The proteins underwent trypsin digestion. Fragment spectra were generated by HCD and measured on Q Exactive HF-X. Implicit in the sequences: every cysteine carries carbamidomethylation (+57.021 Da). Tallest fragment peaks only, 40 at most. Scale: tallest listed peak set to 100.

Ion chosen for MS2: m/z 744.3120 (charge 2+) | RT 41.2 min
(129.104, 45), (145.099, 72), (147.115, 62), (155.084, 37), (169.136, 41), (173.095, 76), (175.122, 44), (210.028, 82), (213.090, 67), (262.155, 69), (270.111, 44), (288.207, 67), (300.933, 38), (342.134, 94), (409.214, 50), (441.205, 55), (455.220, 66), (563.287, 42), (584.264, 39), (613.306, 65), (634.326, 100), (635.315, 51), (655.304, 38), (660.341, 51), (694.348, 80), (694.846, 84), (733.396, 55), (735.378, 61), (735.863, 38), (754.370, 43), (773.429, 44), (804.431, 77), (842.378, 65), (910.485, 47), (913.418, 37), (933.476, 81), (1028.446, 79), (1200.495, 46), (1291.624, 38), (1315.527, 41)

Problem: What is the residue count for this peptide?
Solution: 14 residues long.

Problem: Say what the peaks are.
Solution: 129.10: y1-H2O, 145.10: a2, 147.12: y1, 155.08: b2-H2O, 173.10: b2, 270.11: b3-H2O, 409.21: y3, 613.31: y5, 842.38: y7, 913.42: y8, 1028.45: y9, 1200.50: y11, 1315.53: y12

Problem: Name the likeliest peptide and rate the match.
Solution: ATDGDN[Deamidated]ANDGFFDK, 0.99